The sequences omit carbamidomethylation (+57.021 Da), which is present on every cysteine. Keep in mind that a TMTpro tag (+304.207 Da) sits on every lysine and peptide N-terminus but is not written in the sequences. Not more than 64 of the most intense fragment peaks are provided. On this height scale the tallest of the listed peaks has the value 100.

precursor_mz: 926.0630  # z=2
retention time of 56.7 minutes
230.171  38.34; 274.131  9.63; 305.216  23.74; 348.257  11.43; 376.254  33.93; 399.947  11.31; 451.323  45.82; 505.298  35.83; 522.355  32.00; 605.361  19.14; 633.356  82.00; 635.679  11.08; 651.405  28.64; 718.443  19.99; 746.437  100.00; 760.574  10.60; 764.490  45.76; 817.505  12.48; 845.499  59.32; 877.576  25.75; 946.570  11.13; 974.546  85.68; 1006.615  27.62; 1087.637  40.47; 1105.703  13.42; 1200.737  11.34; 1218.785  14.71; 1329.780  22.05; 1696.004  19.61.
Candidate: AEQLVEILEAK, 99%
Molecular formula: C71[13C]14H145N15[15N]4O25
Precursor mass error: +5.6 ppm
Intensity explained: 86%
Backbone bonds with an ion: 10 of 10
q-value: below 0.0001
From protein: Cholesterol 24-hydroxylase (Cyp46a1, Q9WVK8)
Precursor neutral mass: 1850.111 Da
Order not fixed by the main ion series: none
Peak labels:
451.323: y1
522.355: y2
651.405: y3
764.490: y4
877.576: y5
1006.615: y6
1105.703: y7
1218.785: y8
376.254: b1
505.298: b2
633.356: b3
746.437: b4
845.499: b5
974.546: b6
1087.637: b7
1200.737: b8
1329.780: b9
348.257: a1
605.361: a3
718.443: a4
305.216: whole tag

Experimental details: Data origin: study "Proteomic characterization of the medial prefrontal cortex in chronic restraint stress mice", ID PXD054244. The sample was obtained from Mus musculus. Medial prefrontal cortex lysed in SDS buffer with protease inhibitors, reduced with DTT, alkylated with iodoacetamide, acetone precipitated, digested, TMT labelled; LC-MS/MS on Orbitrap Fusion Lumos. The sample: material: medial prefrontal cortex. Peptides were generated by digestion with trypsin. For these measurements the instrument was Orbitrap Fusion Lumos.